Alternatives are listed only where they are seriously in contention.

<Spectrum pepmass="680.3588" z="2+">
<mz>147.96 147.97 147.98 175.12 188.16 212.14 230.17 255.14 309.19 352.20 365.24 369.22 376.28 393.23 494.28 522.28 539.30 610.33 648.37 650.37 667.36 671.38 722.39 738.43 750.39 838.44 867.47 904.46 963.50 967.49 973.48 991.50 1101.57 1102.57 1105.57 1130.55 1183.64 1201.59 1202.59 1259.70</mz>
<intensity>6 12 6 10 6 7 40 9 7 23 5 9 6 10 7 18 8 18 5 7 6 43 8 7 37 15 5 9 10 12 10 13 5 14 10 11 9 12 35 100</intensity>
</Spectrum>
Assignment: (+229.16)-YEK(+100.02)PGSPPR
Confidence: 0.90
Mods: a TMT 6/10/11-plex tag on the N-terminus and succinylation on K3
Formula: C58[13C]4H95N14[15N]O19
Monoisotopic mass: 1358.7033 Da
Precursor error: -0.2 ppm
Share of listed intensity explained: 45%
Stretches of unproven order: P4-G5
Peak labels:
mz,ion
230.17,whole tag
750.39,b3
352.20,y3-NH3
522.28,b2
610.33,y6
838.44,y7
991.50,b6
967.49,y8
393.23,b1
175.12,y1
973.48,b6-H2O
963.50,a6
255.14,y2-NH3
369.22,y3
904.46,b5
722.39,a3
494.28,a2
365.24,a1

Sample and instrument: The sample was prepared from Canis lupus familiaris. Sample details: strain: MDCK-II. Protease: trypsin. Measured on Orbitrap Fusion Lumos.